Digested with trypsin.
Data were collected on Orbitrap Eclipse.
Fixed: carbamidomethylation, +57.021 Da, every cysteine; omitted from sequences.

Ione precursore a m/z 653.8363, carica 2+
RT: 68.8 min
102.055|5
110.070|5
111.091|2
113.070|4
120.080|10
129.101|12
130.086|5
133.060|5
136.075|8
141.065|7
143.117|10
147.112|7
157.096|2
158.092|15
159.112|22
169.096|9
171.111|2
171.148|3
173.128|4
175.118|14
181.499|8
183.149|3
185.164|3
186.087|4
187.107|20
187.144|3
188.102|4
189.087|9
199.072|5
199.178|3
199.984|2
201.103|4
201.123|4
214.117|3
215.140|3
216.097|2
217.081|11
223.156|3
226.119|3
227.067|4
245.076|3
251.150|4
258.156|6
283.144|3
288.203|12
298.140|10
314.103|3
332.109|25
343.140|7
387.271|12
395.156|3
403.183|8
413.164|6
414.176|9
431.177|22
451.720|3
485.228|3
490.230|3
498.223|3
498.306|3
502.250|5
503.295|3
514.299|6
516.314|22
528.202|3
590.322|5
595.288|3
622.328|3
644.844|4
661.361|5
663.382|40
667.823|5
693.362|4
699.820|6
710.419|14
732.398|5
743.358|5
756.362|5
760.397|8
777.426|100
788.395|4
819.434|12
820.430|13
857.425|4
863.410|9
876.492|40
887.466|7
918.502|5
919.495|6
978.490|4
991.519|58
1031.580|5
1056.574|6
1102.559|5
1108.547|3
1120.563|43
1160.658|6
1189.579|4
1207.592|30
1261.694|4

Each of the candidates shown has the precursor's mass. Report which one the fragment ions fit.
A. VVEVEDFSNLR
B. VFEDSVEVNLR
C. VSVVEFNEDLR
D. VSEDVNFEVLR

Option D.

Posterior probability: 99%
Peak annotations:
m/z 175.118: y1
m/z 288.203: y2
m/z 387.271: y3
m/z 516.314: y4
m/z 663.382: y5
m/z 777.426: y6
m/z 876.492: y7
m/z 991.519: y8
m/z 1120.563: y9
m/z 1207.592: y10
m/z 187.107: b2
m/z 431.177: b4
m/z 158.092: y1-NH3
m/z 498.306: y4-H2O
m/z 760.397: y6-NH3
m/z 1102.559: y9-H2O
m/z 1189.579: y10-H2O
m/z 169.096: b2-H2O
m/z 298.140: b3-H2O
m/z 413.164: b4-H2O
m/z 159.112: a2
m/z 403.183: a4
m/z 189.087: int SE-CO
m/z 199.072: int SE-H2O
m/z 214.117: int VN
m/z 217.081: int SE
m/z 227.067: int ED-H2O
m/z 245.076: int ED
m/z 332.109: int SED
m/z 490.230: int VNFE
m/z 102.055: imm E
m/z 120.080: imm F